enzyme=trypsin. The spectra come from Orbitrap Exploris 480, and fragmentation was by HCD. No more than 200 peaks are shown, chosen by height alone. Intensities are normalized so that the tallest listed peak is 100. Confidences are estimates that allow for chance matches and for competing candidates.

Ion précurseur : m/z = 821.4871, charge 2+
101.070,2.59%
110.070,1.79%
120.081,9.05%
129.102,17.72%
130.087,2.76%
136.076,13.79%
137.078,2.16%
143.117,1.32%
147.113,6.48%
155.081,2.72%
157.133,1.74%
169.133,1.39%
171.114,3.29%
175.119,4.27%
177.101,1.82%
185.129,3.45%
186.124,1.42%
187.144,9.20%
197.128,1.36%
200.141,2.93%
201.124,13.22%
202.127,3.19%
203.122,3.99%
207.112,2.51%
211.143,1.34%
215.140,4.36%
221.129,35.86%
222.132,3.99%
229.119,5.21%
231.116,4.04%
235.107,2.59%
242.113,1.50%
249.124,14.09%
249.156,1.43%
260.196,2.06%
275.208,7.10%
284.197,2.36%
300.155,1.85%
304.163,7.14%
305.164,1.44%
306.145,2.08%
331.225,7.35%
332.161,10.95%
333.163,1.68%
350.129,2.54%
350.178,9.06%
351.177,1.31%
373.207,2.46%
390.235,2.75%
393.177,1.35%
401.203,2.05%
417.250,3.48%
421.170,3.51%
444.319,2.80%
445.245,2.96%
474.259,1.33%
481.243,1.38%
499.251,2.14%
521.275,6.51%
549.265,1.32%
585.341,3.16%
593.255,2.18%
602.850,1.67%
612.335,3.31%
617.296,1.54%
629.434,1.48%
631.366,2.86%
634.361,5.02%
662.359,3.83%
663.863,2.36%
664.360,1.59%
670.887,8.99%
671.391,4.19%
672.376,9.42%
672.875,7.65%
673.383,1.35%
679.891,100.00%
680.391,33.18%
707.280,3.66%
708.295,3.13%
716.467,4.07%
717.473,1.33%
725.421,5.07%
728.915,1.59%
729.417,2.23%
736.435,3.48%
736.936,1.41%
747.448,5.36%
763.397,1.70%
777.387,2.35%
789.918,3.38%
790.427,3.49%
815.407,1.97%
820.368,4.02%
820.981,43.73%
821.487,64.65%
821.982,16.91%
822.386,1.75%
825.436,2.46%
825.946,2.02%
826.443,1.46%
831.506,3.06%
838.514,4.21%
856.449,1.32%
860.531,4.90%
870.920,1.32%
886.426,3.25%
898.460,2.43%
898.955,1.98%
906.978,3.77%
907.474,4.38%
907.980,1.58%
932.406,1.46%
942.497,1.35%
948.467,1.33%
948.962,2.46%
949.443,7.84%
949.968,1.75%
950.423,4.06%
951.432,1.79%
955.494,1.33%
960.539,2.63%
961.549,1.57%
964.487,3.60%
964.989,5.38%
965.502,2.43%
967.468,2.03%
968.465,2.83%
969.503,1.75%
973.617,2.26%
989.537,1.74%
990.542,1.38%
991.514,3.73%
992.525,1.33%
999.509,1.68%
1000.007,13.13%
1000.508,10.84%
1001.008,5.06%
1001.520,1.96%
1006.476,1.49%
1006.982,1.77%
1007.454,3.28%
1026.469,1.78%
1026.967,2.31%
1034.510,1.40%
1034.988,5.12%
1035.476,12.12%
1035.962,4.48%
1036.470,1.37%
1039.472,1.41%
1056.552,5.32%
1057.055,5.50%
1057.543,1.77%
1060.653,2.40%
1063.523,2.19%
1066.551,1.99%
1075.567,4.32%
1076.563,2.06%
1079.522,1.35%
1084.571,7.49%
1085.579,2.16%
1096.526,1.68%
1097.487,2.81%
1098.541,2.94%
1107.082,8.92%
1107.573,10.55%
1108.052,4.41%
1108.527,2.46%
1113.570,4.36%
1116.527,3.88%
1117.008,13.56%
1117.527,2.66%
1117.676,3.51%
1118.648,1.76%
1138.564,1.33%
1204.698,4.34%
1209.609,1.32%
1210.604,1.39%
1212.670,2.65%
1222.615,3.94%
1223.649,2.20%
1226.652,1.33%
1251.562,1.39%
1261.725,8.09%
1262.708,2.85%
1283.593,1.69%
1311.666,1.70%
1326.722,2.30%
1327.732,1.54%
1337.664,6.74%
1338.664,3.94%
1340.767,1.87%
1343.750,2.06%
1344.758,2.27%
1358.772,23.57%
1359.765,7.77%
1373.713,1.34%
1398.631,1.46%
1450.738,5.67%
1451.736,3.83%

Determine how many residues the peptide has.
The peptide is 16 residues long.

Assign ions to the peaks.
147.113 [y1+]; 275.208 [y2+]; 390.235 [y3+]; 521.275 [y4+]; 634.361 [y5+]; 747.448 [y6+]; 860.531 [y7+]; 973.617 [y8+]; 1060.653 [y9+]; 1117.676 [y10+]; 1204.698 [y11+]; 602.850 [y11++]; 1261.725 [y12+]; 631.366 [y12++]; 1358.772 [y13+]; 679.891 [y13++]; 736.435 [y14++]; 171.114 [b2+]; 284.197 [b3+]; 129.102 [y1-H2O+]; 130.087 [y1-NH3+]; 373.207 [y3-NH3+]; 1340.767 [y13-H2O+]; 670.887 [y13-H2O++]; 143.117 [a2+]; 821.487 [parent++]; 242.113 [int PGS]; 499.251 [int PGSGSL]; 671.391 [y13-H2O++ M+1]; 680.391 [y13++ M+1]; 736.936 [y14++ M+1]; 821.982 [parent++ M+1]; 1359.765 [y13+ M+1]

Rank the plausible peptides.
LGIPGSGSLLLIMDKK
Confidence: 0.99
Other contenders: -
Looks chimeric with: TFTIADYAKLDFDEDSGKIALK (3+, m/z 821.09): 249.124 [b2+]; 260.196 [y2+]; 444.319 [y4+]; 629.434 [y6+]; 716.467 [y7+]; 960.539 [y9+]; 1075.567 [y10+]; 1337.664 [y12+]; 1450.738 [y13+]